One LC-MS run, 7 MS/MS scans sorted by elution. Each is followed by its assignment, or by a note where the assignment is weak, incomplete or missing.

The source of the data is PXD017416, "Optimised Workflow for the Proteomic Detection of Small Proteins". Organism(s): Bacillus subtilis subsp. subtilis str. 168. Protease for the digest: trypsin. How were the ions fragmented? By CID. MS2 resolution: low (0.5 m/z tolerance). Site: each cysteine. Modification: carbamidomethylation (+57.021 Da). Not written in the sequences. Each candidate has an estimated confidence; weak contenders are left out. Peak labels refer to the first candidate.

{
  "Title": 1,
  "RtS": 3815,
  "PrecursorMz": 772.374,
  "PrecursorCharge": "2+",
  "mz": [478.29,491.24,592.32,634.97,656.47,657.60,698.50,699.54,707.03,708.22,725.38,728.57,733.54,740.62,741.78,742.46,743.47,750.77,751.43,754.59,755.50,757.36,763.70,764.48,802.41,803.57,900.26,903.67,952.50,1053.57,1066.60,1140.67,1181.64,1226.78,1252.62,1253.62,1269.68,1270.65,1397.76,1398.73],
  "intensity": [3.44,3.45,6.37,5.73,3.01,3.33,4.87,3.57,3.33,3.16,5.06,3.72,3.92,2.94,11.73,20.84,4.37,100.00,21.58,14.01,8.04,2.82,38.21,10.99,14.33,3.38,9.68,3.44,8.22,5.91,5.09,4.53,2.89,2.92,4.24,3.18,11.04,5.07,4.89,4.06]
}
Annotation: 491.24 = y4 | 592.32 = y5 | 802.41 = y7 | 903.67 = y8 | 1066.60 = y9 | 1181.64 = y10 | 478.29 = b3 | 742.46 = b5 | 952.50 = b7 | 1053.57 = b8 | 1140.67 = b9 | 1269.68 = b10 | 1397.76 = b11 | 725.38 = b5-NH3 | 1252.62 = b10-NH3 | 763.70 = precursor-H2O 2+ | 743.47 = b5 isotope | 803.57 = y7 isotope | 1253.62 = b10-NH3 isotope | 1270.65 = b10 isotope | 1398.73 = b11 isotope
Peptide call: [+43.0058]-YRDYTPLTSEQK (prob. 85%)
Monoisotopic mass: 1542.7314 Da
Intensity explained: 42%
Bonds covered: 9 of 11

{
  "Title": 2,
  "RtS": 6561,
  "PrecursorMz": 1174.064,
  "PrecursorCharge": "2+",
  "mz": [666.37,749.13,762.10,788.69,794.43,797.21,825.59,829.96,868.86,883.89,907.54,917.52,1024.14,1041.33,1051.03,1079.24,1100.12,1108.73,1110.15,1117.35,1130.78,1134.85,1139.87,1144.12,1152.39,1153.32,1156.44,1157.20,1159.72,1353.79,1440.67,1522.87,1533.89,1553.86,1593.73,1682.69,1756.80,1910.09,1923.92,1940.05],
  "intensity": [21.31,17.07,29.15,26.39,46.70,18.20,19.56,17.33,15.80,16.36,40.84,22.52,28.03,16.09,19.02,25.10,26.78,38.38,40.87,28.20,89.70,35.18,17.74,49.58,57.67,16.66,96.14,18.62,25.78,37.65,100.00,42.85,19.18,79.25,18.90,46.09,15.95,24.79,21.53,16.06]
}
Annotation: 825.59 = y7 | 1353.79 = y12 | 1440.67 = y13 | 1553.86 = y14 | 1682.69 = y15 | 1910.09 = y17 | 1024.14 = y18 2+ | 794.43 = b6 | 907.54 = b7 | 1522.87 = b13 | 762.10 = b13 2+ | 1593.73 = b14 | 1756.80 = b15 | 1079.24 = y19-H2O 2+ | 1923.92 = b17-NH3
Peptide call: [+43.0058]-EQHNLEISDQDAVAYALYPK (prob. 80%)

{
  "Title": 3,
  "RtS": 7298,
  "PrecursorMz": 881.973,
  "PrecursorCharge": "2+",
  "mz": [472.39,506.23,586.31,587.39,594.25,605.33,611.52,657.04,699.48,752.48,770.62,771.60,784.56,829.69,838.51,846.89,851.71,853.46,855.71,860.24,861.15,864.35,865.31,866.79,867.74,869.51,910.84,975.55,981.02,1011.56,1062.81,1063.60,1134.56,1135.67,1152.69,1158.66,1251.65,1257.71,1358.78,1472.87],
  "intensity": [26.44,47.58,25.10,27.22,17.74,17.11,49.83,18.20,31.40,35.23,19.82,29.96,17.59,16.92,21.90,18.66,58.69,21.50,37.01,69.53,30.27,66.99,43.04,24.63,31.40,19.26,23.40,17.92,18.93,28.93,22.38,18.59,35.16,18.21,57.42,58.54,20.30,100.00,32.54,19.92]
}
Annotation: nothing assigned
Peptide call: no confident match

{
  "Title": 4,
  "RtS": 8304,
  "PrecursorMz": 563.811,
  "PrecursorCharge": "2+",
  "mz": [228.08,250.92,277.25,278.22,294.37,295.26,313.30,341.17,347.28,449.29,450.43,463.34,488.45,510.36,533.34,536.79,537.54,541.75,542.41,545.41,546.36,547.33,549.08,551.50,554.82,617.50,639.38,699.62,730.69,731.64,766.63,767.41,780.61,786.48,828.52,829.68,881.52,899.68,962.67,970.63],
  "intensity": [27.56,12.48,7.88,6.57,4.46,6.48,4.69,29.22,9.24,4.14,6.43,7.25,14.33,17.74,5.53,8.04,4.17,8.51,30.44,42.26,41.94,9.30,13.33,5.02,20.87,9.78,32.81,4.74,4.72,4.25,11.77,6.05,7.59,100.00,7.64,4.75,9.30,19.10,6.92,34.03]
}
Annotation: 347.28 = y3 | 510.36 = y4 | 639.38 = y5 | 786.48 = y6 | 899.68 = y7 | 450.43 = y7 2+ | 970.63 = y8 | 228.08 = b2 | 341.17 = b3 | 488.45 = b4 | 617.50 = b5 | 780.61 = b6 | 881.52 = b7 | 962.67 = b8-H2O | 313.30 = a3 | 554.82 = precursor-H2O 2+
Peptide call: [+43.0058]-IALFEYTVK (prob. 85%)
Monoisotopic mass: 1125.6070 Da
Intensity explained: 57%
Bonds covered: 7 of 8

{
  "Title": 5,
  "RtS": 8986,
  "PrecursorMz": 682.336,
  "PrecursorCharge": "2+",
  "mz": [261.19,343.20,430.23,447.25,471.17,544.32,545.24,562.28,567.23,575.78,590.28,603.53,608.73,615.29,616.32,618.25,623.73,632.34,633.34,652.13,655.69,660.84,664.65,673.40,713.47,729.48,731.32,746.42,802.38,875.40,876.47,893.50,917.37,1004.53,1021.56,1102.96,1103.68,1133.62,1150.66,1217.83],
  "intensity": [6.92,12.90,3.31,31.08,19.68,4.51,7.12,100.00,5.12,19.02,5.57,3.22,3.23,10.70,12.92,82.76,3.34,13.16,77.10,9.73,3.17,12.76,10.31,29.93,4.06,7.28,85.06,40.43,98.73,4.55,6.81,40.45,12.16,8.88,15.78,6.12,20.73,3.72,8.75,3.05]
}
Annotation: 261.19 = y2 | 447.25 = y3 | 562.28 = y4 | 633.34 = y5 | 746.42 = y6 | 893.50 = y7 | 1021.56 = y8 | 1150.66 = y9 | 575.78 = y9 2+ | 632.34 = y10 2+ | 343.20 = b3 | 471.17 = b4 | 618.25 = b5 | 731.32 = b6 | 802.38 = b7 | 917.37 = b8 | 1103.68 = b9 | 430.23 = y3-NH3 | 544.32 = y4-H2O | 545.24 = y4-NH3 | 615.29 = y5-H2O | 616.32 = y5-NH3 | 729.48 = y6-NH3 | 875.40 = y7-H2O | 876.47 = y7-NH3 | 1004.53 = y8-NH3 | 1133.62 = y9-NH3 | 713.47 = b6-H2O | 590.28 = a5 | 673.40 = precursor-H2O 2+
Peptide call: [+43.0058]-GIEQFLADWNK (prob. 90%)
Monoisotopic mass: 1362.6568 Da
Intensity explained: 93%
Bonds covered: 9 of 10

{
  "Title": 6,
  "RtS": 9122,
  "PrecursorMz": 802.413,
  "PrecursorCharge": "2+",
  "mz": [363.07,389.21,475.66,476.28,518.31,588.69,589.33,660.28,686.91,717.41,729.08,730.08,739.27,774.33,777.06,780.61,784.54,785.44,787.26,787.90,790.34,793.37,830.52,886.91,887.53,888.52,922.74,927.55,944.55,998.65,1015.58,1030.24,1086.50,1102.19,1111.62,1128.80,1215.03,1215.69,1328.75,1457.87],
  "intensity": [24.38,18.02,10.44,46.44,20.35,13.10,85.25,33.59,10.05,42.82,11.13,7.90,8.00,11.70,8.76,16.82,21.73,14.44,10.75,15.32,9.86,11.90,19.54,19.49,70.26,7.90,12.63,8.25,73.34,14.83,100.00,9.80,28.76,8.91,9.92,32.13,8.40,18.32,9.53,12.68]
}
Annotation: 389.21 = y3 | 518.31 = y4 | 717.41 = y6 | 830.52 = y7 | 944.55 = y8 | 1015.58 = y9 | 1128.80 = y10 | 686.91 = y12 2+ | 363.07 = b3 | 476.28 = b4 | 660.28 = b6 | 774.33 = b7 | 887.53 = b8 | 1086.50 = b10 | 1215.69 = b11 | 1328.75 = b12 | 1457.87 = b13 | 927.55 = y8-NH3 | 1111.62 = y10-NH3 | 589.33 = y5 or b5 | 998.65 = y9-NH3 or b9-NH3 | 793.37 = precursor-H2O 2+ | 888.52 = b8 isotope
Peptide call: [+43.0058]-GMMLIANIQAELEK (prob. 90%)
Monoisotopic mass: 1602.8109 Da
Intensity explained: 77%
Bonds covered: 11 of 13

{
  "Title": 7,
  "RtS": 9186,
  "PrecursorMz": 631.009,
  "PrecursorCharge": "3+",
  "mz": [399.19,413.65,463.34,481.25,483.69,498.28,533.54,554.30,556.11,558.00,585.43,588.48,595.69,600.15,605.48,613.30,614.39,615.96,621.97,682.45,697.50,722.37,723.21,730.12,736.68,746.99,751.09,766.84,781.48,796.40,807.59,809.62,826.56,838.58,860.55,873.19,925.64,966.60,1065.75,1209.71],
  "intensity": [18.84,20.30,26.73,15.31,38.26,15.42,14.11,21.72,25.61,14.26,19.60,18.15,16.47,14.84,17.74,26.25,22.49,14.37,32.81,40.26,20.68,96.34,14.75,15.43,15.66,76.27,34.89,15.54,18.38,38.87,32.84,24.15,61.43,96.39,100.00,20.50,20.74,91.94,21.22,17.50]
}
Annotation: 554.30 = y4 | 682.45 = y5 | 781.48 = y6 | 838.58 = y7 | 966.60 = y8 | 483.69 = y8 2+ | 1065.75 = y9 | 533.54 = y9 2+ | 697.50 = y12 2+ | 746.99 = y13 2+ | 796.40 = y14 2+ | 860.55 = y15 2+ | 399.19 = b3 | 498.28 = b4 | 585.43 = b5 | 826.56 = b7 | 925.64 = b8 | 463.34 = b8 2+ | 556.11 = b10 2+ | 1209.71 = b11 | 605.48 = b11 2+ | 751.09 = b13 2+ | 807.59 = b14 2+ | 873.19 = b15 2+
Peptide call: [+43.0058]-QQVVSQLVQGVQYLMK (prob. 80%)